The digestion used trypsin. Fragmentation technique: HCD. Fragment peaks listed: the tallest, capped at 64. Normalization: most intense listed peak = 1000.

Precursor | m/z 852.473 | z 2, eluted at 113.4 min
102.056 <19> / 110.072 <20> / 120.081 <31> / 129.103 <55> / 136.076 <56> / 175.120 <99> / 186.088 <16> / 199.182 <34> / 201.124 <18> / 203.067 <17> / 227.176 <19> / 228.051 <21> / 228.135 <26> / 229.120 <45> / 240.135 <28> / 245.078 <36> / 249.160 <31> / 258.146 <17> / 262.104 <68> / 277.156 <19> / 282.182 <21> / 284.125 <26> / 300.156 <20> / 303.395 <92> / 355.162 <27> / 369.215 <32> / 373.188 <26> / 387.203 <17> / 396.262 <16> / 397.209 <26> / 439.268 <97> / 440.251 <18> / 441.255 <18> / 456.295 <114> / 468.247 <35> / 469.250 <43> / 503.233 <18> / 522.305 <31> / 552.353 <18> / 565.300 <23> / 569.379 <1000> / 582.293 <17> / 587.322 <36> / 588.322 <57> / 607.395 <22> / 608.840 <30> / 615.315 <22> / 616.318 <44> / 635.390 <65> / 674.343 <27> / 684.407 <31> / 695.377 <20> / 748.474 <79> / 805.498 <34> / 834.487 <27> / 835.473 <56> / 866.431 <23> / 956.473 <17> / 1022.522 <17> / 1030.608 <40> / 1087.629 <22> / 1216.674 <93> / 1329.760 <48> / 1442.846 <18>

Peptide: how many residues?
The peptide has 17 residues.

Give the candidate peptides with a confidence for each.
1. ILGTHIIGPGAGELINE: very strong

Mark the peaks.
imm E = 102.06, imm H = 110.07, int(GAG) = 186.09, a2 = 199.18, b2 = 227.18, y2-NH3 = 245.08, y2 = 262.10, int(GEL) = 300.16, b5 = 522.31, a6 = 607.40, b13^2 = 608.84, b6 = 635.39, y6 = 674.34, b7 = 748.47, b8 = 805.50, y10 = 956.47, b11 = 1030.61, b12 = 1087.63, b13 = 1216.67, b14 = 1329.76, b15 = 1442.85